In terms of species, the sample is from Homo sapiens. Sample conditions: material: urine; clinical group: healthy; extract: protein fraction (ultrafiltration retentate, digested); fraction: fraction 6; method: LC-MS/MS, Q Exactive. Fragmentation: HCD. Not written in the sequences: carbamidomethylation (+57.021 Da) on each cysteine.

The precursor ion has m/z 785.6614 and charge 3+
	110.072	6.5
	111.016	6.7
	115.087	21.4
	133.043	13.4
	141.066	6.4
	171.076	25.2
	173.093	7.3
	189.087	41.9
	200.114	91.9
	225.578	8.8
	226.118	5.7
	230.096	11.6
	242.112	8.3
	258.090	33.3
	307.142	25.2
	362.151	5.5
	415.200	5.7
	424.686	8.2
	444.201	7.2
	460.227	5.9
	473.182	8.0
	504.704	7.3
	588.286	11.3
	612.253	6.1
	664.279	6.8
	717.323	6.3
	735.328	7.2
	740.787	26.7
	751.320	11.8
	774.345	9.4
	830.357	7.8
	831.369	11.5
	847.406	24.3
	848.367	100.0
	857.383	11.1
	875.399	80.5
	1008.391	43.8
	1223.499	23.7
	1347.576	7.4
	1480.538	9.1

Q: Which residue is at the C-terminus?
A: K = lysine.

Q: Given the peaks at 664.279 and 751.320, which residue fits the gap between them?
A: Observed 87.041, residue mass 87.032, matched to serine (S).

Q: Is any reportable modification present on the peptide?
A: Yes. Present: carbamylation on the N-terminus.

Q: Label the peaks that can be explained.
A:
* 307.142 = y2 +CK
* 444.201 = y3 +H
* 664.279 = y5 +GY
* 751.320 = y6 +S
* 848.367 = y7 +P
* 424.686 = y7++
* 1008.391 = y8 +C
* 504.704 = y8++
* 1223.499 = y10 +SQ
* 612.253 = y10++
* 740.787 = y12++ +PC
* 200.114 = b1 +[Carbamyl]-R
* 460.227 = b3 +PY
* 588.286 = b4 +Q
* 717.323 = b5 +E
* 774.345 = b6 +G
* 875.399 = b7 +T
* 1347.576 = b11
* 830.357 = y7-H2O
* 857.383 = b7-H2O
* 847.406 = a7
* 230.096 = int(PC-CO)
* 242.112 = int(PSG)
* 258.090 = int(PC)
* 473.182 = int(PCSQ)
* 110.072 = H immonium
* 133.043 = C(cam) immonium

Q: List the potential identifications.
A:
* [Carbamyl]-RPYQEGTPCSQCPSGYHCK | 99%

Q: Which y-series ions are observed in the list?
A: y2, y3, y5, y6, y7, y8, y10 and y12.